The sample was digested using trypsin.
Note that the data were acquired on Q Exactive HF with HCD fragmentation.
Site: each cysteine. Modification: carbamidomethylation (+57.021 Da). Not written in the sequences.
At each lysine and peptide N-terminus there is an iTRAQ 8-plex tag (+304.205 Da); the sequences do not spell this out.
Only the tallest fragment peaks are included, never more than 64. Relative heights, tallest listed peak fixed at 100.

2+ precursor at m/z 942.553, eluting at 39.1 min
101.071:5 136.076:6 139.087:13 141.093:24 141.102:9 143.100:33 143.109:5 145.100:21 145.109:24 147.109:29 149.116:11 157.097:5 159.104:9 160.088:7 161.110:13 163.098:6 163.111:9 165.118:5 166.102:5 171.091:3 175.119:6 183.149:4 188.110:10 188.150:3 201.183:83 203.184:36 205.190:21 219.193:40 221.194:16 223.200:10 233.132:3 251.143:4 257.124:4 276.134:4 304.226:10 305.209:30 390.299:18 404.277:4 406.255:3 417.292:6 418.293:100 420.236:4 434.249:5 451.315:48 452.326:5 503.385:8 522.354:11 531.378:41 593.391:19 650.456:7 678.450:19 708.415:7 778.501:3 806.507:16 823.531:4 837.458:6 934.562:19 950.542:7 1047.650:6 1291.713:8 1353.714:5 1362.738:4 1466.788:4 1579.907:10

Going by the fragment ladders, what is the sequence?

The precursor's neutral mass is 1883.091 Da, given m/z 942.553 and charge 2+.

The y-ion series, read from the C-terminus, with a start of 19.018 (water plus a proton):
y1 451.315: +432.297 = K(+304.21)
y2 522.354: +71.039 = A
y3 593.391: +71.037 = A
y4 708.415: +115.024 = D
y5 837.458: +129.043 = E
y6 950.542: +113.084 = L/I
y? 1353.714: +403.172 = a gap that this step does not resolve
y? 1466.788: +113.074 = L/I
Last y ion to MH+: 417.31 = L/I with the terminal +304.21

From a start of one proton (1.007), the b ions read from the N-terminal end:
b1 418.293: +417.286 = L/I with the terminal +304.21
b2 531.378: +113.085 = L/I
b3 678.450: +147.072 = F
b4 806.507: +128.057 = Q
b5 934.562: +128.055 = Q
b6 1047.650: +113.088 = L/I
b8 1291.713: +244.063 = a gap that fits D + E (order open)
b9 1362.738: +71.025 = A
Final b -> MH+ less water: 503.35 = a gap that fits A + K(+304.21) (order open)

For the matched peptide, LLFQQLEDAAK, the calculated mass is 1883.098 Da. The ladders do not distinguish L from I.

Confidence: 99%
Annotation: 101.071 -> imm(Q); 305.209 -> cleaved tag; 390.299 -> a1; 418.293 -> b1; 451.315 -> y1; 503.385 -> a2; 522.354 -> y2; 531.378 -> b2; 593.391 -> y3; 650.456 -> a3; 678.450 -> b3; 708.415 -> y4; 806.507 -> b4; 837.458 -> y5; 934.562 -> b5; 950.542 -> y6; 1047.650 -> b6; 1291.713 -> b8; 1353.714 -> y9; 1362.738 -> b9; 1466.788 -> y10